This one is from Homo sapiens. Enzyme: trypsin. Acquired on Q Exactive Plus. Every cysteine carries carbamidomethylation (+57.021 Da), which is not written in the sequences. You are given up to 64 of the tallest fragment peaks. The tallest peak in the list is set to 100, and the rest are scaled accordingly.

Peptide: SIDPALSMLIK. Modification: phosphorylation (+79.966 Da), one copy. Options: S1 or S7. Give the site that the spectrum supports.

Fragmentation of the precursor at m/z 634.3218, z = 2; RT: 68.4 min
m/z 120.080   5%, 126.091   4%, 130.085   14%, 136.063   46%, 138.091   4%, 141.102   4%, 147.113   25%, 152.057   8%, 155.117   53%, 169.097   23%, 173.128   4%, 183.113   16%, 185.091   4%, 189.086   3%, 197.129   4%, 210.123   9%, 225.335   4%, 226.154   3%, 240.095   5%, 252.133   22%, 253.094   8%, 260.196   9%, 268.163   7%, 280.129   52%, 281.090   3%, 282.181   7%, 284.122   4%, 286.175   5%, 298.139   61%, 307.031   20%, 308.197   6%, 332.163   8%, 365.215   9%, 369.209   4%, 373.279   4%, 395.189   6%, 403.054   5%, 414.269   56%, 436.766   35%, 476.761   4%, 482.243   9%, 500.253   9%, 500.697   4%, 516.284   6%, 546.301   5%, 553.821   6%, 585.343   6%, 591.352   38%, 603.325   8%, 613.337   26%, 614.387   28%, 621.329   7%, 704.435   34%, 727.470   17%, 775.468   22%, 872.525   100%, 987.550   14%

It is on S1, making the peptide S(ph)IDPALSMLIK. S1, not S7, is consistent with y8++ at 436.766, y5 at 591.352 and y8 at 872.525.

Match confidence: firm
Ion assignments: {"y1-NH3": 130.09, "internal PA-CO": 141.10, "y1": 147.11, "internal PA": 169.10, "b2-H3PO4": 183.11, "a2": 253.09, "y2": 260.20, "b2": 281.09, "internal PAL": 282.18, "internal DPA": 284.12, "b3-H3PO4": 298.14, "internal LSM": 332.16, "internal PALS": 369.21, "y3": 373.28, "b4-H3PO4": 395.19, "y8++": 436.77, "internal PALSM": 500.25, "y5": 591.35, "internal PALSML": 613.34, "y6": 704.44, "y7": 775.47, "y8": 872.53, "y9": 987.55}